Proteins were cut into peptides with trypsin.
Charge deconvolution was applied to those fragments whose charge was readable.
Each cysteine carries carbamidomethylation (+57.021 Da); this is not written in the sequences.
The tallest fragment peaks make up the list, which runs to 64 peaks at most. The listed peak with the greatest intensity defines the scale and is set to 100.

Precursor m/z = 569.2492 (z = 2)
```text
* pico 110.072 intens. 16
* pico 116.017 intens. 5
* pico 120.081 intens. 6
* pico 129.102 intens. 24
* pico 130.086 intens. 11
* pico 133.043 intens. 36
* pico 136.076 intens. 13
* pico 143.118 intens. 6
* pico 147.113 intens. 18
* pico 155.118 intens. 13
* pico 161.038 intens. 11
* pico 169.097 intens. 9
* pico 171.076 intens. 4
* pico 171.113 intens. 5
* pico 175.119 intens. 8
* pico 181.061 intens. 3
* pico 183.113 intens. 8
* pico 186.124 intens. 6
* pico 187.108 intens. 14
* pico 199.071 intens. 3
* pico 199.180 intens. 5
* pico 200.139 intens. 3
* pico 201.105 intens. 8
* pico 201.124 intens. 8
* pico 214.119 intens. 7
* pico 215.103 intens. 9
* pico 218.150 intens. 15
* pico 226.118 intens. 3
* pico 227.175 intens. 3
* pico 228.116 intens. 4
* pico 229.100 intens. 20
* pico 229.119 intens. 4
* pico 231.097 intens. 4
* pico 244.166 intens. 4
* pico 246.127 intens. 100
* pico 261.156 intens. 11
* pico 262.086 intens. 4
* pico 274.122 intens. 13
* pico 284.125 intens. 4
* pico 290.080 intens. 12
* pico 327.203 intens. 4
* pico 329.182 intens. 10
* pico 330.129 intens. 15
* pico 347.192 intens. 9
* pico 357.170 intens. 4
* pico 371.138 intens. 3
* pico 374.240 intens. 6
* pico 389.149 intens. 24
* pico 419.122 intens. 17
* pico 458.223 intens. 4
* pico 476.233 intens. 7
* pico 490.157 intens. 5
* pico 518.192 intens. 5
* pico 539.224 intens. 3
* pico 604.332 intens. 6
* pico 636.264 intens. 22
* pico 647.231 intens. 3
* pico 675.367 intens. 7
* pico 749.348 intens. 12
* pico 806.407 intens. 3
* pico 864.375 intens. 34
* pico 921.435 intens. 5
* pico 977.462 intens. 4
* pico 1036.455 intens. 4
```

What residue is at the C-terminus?
Lysine, K.

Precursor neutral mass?
Neutral mass = 2 × (m/z − 1.00728) = 1136.484 Da.

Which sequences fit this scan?
CLDICEEAK [0.99]

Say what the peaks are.
129.102 (y1-H2O), 130.086 (y1-NH3), 133.043 (a1), 147.113 (y1), 200.139 (y2-H2O), 201.124 (y2-NH3), 218.150 (y2), 229.119 (internal-LD), 246.127 (a2), 262.086 (internal-CE-CO), 274.122 (b2), 290.080 (internal-CE), 329.182 (y3-H2O), 330.129 (internal-EEA), 347.192 (y3), 371.138 (b3-H2O), 389.149 (b3), 419.122 (internal-CEE), 458.223 (y4-H2O), 476.233 (y4), 490.157 (internal-CEEA), 518.192 (internal-DICE), 636.264 (y5), 749.348 (y6), 864.375 (y7), 977.462 (y8)

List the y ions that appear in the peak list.
y1, y2, y3, y4, y5, y6, y7 and y8.

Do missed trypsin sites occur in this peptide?
No, none.

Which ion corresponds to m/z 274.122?
The peak at m/z 274.122 is b2: the first 2 residues (CL), charge 1+.

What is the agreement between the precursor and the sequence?
The m/z calculates to 569.2494, so the error is -0.3 ppm.